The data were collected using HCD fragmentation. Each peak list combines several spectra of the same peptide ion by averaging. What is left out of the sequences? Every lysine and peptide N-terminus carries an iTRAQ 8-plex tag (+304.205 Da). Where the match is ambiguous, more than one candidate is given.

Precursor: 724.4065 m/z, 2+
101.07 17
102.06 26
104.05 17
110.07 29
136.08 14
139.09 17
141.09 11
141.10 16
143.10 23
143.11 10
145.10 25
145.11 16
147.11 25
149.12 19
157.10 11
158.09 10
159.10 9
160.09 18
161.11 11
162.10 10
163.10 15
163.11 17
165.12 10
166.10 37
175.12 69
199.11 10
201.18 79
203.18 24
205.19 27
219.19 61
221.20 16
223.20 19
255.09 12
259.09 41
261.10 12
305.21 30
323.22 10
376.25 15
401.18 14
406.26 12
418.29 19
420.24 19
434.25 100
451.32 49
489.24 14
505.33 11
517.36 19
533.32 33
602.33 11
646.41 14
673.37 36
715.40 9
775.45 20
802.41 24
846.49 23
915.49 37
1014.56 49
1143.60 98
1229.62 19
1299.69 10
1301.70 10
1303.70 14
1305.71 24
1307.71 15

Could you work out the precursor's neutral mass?
1446.798 Da, which is the difference m/z − 1.00728 multiplied by 2.

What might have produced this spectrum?
1) EVLEALANER | high

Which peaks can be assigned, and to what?
102.06: immonium E
158.09: y1-NH3
175.12: y1
305.21: tag ion
401.18: y3-NH3
406.26: a1
434.25: b1
489.24: y4
505.33: a2
533.32: b2
602.33: y5
646.41: b3
673.37: y6
715.40: prec-H2O^2
775.45: b4
802.41: y7
846.49: b5
915.49: y8
1014.56: y9

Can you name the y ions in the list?
y1, y4, y5, y6, y7, y8 and y9.

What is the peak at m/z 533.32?
m/z: 533.32 | Ion: b2 | Description: the first 2 residues (EV), charge 1+

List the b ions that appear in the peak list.
b1, b2, b3, b4 and b5.

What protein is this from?
Shikimate kinase 1 (aroK, P0A6D7), residues 131 to 140.